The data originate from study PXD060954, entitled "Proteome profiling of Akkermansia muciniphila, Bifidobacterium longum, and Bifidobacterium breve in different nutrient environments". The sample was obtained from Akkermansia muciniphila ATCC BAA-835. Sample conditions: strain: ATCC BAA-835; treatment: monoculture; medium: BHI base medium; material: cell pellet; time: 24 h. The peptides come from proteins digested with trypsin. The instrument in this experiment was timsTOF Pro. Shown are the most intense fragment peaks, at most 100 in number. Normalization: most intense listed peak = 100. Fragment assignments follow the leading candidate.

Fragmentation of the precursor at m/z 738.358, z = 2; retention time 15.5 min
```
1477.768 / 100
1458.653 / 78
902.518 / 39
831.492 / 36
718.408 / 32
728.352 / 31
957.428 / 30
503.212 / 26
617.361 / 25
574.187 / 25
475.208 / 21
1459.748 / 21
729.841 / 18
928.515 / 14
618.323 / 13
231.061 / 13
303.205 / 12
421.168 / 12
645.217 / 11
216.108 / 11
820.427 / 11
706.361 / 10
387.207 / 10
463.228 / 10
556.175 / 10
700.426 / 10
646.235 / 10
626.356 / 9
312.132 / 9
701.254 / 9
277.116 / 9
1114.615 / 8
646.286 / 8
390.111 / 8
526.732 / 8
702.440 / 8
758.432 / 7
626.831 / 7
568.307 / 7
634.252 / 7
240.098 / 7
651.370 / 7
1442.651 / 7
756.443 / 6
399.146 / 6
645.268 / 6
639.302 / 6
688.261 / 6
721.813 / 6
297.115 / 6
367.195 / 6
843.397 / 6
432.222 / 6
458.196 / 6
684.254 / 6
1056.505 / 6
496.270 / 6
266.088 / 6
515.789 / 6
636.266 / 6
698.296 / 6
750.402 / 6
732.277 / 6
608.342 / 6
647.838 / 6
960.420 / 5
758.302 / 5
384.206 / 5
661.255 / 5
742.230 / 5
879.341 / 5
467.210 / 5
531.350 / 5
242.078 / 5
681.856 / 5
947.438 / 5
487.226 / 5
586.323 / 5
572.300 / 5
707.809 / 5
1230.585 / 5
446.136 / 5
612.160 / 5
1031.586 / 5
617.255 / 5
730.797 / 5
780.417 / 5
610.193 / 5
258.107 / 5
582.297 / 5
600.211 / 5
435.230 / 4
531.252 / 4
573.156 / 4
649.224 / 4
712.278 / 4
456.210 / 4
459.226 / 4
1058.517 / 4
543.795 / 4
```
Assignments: 303.21 = y3 +GVK, 617.36 = y6 +SNL, 718.41 = y7 +T, 831.49 = y8 +L, 902.52 = y9 +A, 515.79 = y10 2+ +Q, 242.08 = b3 +SN(-nh3)G, 446.14 = b5 +M(ox)G, 574.19 = b6 +Q, 758.30 = b8 +AL, 556.18 = b6-H2O, 706.36 = precursor-CH4SO 2+, 729.84 = precursor-NH3 2+
Best candidate: SN(-nh3)GM(ox)GQALTSNLGVK (prob. 65%); alternatively SNGM(ox)GQ(-nh3)ALTSNLGVK (prob. 5%)
The site of the modification is ambiguous.